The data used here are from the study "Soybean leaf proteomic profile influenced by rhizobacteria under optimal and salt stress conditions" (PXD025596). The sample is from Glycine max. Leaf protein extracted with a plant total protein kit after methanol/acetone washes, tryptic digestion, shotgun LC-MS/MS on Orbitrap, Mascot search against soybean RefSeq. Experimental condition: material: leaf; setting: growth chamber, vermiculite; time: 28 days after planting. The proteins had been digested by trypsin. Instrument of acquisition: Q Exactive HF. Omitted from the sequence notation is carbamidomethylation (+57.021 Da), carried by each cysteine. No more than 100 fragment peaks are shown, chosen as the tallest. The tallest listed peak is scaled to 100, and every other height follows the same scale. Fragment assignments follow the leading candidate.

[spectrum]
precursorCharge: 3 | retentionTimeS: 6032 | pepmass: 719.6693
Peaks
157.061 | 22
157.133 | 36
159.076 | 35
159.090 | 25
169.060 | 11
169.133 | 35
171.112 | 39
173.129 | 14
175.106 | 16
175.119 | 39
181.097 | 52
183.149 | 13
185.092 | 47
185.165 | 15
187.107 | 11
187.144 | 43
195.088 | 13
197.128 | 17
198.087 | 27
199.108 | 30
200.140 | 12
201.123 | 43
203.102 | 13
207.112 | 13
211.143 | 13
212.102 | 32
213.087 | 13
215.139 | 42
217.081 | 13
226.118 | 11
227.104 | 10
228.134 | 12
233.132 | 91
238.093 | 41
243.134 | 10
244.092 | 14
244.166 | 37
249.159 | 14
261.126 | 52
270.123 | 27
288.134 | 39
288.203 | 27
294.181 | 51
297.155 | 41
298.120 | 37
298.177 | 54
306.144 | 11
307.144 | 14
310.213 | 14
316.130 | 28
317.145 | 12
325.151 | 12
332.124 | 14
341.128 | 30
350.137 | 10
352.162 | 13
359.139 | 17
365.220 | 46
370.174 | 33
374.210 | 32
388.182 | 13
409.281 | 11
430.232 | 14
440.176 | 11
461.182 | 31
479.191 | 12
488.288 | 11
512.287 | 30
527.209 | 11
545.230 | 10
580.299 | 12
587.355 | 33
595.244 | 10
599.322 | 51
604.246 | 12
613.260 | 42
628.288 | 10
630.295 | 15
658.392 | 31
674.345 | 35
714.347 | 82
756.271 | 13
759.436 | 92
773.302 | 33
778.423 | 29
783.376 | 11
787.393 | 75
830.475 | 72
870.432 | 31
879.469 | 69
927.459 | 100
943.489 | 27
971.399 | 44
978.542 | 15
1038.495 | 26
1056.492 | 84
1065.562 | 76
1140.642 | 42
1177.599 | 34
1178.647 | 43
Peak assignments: b2 (159.076), b3-H2O (198.087), int. EGG (244.092), int. SFA-H2O (288.134), y2 (294.181), int. SFA (306.144), b4 (317.145), int. DSF-H2O (332.124), int. CPT-H2O (341.128), int. DSF (350.137), int. CPT (359.139), y3 (365.220), b5-H2O (370.174), b5 (388.182), y4 (512.287), y5 (599.322), b7-NH3 (613.260), b7 (630.295), y6 (714.347), b8-NH3 (773.302), y8 (870.432), y9 (927.459), b10-NH3 (971.399), y10-H2O (1038.495), y10 (1056.492)
Proposed peptide: GTGTANQCPTIEGGVDSFAFK, high
Mods: only the fixed ones
Formula: C92H141N25O33S
Bonds covered: 12 of 20